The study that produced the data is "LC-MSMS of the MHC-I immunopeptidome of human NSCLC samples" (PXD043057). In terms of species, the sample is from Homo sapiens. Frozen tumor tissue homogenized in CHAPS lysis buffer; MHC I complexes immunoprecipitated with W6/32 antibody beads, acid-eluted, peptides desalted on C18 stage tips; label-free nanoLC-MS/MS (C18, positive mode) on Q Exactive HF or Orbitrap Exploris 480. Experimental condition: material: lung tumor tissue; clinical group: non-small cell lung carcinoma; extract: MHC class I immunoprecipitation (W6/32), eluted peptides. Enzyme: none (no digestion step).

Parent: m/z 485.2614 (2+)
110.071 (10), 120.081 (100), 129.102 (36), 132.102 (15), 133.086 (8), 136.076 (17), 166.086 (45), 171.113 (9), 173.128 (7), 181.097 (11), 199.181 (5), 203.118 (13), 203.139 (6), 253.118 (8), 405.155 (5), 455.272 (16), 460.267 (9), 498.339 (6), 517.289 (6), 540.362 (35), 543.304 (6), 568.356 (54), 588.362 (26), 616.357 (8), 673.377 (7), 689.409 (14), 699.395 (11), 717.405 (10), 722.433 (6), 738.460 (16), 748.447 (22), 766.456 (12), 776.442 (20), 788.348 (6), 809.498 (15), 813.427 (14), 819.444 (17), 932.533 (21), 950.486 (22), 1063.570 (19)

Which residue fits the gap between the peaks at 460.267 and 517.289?
The two peaks differ by 57.022; this matches glycine (G), residue mass 57.021.

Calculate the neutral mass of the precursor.
Using (m/z − 1.00728) × 2, the mass is 968.508 Da.

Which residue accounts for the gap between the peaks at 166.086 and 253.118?
That is a gap of 87.032, so it matches serine (S) (residue mass 87.032).

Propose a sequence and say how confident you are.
{"GVFRGVTSF": 0.99}

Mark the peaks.
120.08  imm F
129.10  a2
166.09  y1
253.12  y2
460.27  b4
517.29  b5
588.36  a6
616.36  b6
689.41  a7
699.40  b7-H2O
717.41  b7
813.43  y7

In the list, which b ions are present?
b4, b5, b6 and b7.

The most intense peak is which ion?
m/z 120.081 is identified as imm F, representing the immonium ion of phenylalanine.

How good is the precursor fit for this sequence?
The computed m/z is 485.2613; the error is therefore +0.3 ppm.